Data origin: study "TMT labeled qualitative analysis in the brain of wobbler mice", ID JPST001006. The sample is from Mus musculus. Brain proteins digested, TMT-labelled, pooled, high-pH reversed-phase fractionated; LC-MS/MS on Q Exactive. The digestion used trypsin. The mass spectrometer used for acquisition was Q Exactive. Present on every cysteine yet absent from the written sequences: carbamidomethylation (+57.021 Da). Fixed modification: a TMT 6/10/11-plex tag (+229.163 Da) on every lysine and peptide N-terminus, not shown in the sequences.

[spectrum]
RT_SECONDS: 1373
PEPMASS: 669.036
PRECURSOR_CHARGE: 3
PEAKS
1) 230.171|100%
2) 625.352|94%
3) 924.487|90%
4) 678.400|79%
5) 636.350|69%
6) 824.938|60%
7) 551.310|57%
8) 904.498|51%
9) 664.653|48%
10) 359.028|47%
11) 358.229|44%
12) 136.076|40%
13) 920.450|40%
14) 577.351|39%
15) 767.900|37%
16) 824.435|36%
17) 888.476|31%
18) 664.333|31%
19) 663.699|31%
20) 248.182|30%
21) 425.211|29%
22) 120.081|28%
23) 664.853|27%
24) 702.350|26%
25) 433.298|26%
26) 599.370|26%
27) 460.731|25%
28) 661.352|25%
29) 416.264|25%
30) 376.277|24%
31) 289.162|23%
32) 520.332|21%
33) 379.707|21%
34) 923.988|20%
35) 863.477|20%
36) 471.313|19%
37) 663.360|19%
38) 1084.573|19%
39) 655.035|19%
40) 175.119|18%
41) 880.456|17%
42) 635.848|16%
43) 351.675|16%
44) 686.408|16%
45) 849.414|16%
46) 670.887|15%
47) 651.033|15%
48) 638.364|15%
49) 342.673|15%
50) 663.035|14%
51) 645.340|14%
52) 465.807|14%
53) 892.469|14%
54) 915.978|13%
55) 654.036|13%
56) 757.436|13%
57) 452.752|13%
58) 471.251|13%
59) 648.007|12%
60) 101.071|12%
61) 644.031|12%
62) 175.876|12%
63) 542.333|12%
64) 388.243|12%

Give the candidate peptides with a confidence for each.
1. QLGASAMGRPEGSSAK: 99%

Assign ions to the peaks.
101.071: Imm-Q | 230.171: tag ion | 358.229: b_1 | 376.277: y_1 | 452.752: y_7++ | 471.313: b_2 | 551.310: b_9++ | 599.370: b_4 | 663.035: parent-H2O+++ | 663.360: parent-NH3+++ | 663.699: parent-NH3+++ M+1 | 678.400: y_5 | 686.408: b_5 | 757.436: b_6 | 767.900: y_14++ | 824.435: y_15++ | 824.938: y_15++ M+1 | 888.476: b_7 | 904.498: y_7 | 1084.573: b_9-NH3

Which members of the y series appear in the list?
y1, y5, y7, y14 and y15.